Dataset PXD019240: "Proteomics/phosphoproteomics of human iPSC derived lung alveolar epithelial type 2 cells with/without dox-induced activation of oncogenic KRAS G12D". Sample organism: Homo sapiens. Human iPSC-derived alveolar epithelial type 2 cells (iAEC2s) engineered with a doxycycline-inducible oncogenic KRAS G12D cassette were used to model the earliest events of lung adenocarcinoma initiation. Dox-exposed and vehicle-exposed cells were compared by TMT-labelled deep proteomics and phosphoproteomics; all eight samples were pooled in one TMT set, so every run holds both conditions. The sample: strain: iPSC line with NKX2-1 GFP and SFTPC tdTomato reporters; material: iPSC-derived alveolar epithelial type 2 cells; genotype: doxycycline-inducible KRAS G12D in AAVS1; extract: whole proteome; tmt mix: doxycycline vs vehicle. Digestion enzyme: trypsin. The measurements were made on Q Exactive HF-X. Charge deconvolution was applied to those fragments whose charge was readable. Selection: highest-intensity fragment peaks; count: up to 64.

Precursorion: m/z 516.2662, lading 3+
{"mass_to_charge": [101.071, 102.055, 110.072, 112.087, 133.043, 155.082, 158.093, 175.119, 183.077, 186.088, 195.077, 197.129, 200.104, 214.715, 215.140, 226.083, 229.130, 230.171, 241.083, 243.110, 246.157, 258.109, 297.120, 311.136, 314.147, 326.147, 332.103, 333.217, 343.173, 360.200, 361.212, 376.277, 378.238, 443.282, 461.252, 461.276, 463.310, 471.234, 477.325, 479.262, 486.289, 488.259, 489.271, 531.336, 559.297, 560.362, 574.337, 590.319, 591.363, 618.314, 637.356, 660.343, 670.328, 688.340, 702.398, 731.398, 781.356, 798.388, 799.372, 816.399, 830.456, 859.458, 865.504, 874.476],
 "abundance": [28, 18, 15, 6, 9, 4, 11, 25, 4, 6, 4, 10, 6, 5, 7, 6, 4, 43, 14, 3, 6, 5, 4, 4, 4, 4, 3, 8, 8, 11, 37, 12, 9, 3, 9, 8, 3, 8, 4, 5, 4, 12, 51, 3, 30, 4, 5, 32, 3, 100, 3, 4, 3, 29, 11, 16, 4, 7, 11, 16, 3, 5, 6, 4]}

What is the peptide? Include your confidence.
[+229.1629]-MQELQEAQNAR
How sure: confident, 99%

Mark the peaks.
101.07 -> Q immonium | 102.06 -> E immonium | 112.09 -> R-17 immonium | 158.09 -> y(1)-17 | 175.12 -> y(1) | 186.09 -> int(NA) | 200.10 -> int(AQ) | 229.13 -> y(2)-17 | 230.17 -> cleaved tag | 243.11 -> int(QN) | 246.16 -> y(2) | 258.11 -> int(QE) | 314.15 -> int(AQN) | 333.22 -> a(1) | 343.17 -> y(3)-17 | 360.20 -> y(3) | 361.21 -> b(1) | 461.28 -> a(2) | 471.23 -> y(4)-17 | 488.26 -> y(4) | 489.27 -> b(2) | 559.30 -> y(5) | 590.32 -> a(3) | 618.31 -> b(3) | 670.33 -> y(6)-18 | 688.34 -> y(6) | 731.40 -> b(4) | 798.39 -> y(7)-18 | 799.37 -> y(7)-17 | 816.40 -> y(7) | 859.46 -> b(5)

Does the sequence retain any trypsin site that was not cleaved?
Missed sites: 0.

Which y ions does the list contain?
y1, y2, y3, y4, y5, y6 and y7.

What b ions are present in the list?
b1, b2, b3, b4 and b5.